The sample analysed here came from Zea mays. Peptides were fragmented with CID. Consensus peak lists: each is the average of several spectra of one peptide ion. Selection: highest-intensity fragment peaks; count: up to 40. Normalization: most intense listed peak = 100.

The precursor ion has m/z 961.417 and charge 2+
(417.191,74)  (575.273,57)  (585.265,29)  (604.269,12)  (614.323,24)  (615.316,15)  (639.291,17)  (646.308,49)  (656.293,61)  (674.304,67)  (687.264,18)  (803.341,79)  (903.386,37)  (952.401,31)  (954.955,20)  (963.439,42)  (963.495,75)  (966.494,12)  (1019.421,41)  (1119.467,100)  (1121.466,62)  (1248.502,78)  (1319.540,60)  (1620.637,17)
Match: TTVDWAETDC[+57.0215]EYYLR
Est. probability: 0.99
Chemical formula: C84H120N20O30S
Monoisotopic mass: 1920.8200 Da
Explained intensity: 69%
Labelled peaks:
614.323  y4
903.386  y6
1119.467  y8
1248.502  y9
1319.540  y10
1620.637  y12
417.191  b4
674.304  b6
803.341  b7
1019.421  b9
585.265  b5-H2O
656.293  b6-H2O
646.308  a6
952.401  precursor-H2O++